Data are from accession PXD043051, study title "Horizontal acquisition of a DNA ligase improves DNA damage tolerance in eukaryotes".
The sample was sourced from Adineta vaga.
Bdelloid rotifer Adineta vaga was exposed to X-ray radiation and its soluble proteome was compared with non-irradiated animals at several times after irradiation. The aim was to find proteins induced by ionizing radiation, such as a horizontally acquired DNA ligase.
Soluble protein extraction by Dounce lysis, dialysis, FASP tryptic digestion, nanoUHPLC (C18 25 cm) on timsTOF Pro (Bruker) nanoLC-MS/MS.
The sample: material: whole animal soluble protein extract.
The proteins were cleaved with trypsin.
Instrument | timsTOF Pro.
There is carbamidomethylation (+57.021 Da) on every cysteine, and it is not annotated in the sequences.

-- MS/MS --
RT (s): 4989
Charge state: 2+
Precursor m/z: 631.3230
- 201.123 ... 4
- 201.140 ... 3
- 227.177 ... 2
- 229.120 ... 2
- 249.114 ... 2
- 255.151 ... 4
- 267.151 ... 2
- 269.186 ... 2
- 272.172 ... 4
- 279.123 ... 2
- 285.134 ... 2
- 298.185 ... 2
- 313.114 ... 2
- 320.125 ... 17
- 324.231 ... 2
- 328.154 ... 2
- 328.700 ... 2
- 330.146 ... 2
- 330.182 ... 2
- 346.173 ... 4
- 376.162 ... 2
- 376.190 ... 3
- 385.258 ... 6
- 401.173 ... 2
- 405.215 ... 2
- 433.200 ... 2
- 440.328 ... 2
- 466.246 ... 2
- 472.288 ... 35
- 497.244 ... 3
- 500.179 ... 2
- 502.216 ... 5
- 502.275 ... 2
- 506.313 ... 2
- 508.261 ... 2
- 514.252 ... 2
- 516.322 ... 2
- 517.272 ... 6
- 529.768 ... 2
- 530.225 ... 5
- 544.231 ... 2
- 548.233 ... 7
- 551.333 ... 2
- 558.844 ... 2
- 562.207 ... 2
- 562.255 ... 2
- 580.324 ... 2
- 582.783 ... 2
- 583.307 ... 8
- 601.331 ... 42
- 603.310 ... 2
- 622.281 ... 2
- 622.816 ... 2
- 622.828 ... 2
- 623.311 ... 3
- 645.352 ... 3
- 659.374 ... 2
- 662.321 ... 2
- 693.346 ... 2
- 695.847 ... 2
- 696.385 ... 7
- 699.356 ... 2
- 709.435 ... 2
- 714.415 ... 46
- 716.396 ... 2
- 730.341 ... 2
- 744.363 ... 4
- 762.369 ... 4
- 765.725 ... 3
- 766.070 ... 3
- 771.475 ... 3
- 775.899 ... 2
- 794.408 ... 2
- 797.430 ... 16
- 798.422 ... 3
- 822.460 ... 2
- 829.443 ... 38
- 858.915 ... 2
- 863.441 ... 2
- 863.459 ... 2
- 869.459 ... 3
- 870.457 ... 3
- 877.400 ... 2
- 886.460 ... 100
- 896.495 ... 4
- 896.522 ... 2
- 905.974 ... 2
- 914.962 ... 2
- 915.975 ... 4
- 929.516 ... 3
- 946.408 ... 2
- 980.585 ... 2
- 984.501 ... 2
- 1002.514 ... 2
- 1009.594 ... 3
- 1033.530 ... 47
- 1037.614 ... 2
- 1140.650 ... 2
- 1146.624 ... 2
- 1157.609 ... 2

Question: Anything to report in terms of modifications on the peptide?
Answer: No, none to report.

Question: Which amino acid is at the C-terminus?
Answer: That is arginine (R).

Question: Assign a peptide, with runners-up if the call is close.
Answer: DLFGDLESLPR, very high, 99%

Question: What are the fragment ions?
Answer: 201.123 a2, 229.120 b2, 272.172 y2, 320.125 FGD internal, 376.190 b3, 385.258 y3, 405.215 a4, 433.200 b4, 472.288 y4, 508.261 y9-H2O^2, 517.272 y9^2, 530.225 b5-H2O, 548.233 b5, 601.331 y5, 622.816 precursor-NH3^2, 714.415 y6, 829.443 y7, 877.400 b8, 886.460 y8, 1033.530 y9, 1146.624 y10

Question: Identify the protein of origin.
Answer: Uncharacterized protein (QVE165_LOCUS39113, A0A815NL30, Adineta steineri), residues 273 to 283; the same sequence is also encoded elsewhere (other genes: 4).

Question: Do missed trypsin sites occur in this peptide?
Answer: Missed cleavages: none.

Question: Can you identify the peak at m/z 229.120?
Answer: m/z 229.120 = b2; the first 2 residues (DL), charge 1+.